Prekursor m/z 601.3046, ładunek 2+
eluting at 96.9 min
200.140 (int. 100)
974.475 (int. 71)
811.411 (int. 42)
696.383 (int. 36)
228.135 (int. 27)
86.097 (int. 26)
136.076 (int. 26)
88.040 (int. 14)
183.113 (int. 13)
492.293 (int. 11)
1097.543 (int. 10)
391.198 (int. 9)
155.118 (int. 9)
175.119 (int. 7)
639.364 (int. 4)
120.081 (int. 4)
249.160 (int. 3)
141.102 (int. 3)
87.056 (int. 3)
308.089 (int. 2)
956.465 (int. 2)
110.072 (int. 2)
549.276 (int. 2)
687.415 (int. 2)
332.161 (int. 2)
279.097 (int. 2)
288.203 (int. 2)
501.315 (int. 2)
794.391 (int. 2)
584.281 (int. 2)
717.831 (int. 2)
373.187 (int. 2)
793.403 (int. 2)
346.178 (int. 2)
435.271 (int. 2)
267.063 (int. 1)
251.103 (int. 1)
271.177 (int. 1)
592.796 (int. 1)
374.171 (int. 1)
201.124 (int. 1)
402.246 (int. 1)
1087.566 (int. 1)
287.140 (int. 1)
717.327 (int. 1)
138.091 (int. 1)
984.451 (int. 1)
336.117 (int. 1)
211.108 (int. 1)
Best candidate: NLYDGFGFLR
Match probability: 99%
PTMs: none
Chemical formula: C57H80N14O15
Error: +1.6 ppm
Intensity explained: 86%
Backbone bonds with an ion: 9 of 9
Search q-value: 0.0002
Protein: Putative serine proteinase inhibitor (A0A4D5RQT7)
Location: 87-96
Species: Ixodes scapularis
Observed mass: 1200.595 Da
Peak labels: 175.119 y1; 288.203 y2; 435.271 y3; 492.293 y4; 639.364 y5; 696.383 y6; 811.411 y7; 974.475 y8; 1087.566 y9; 228.135 b2; 391.198 b3; 271.177 y2-NH3; 793.403 y7-H2O; 794.391 y7-NH3; 956.465 y8-H2O; 211.108 b2-NH3; 373.187 b3-H2O; 374.171 b3-NH3; 87.056 a1; 200.140 a2; 592.796 p-NH3^2; 251.103 internal YD-CO; 279.097 internal YD; 336.117 internal YDG; 86.097 imm L/I; 88.040 imm D; 120.081 imm F; 136.076 imm Y

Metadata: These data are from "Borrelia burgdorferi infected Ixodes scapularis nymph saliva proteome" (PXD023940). Recorded for this sample: organism: Ixodes scapularis; material: saliva. Enzyme: trypsin. Which instrument? Q Exactive.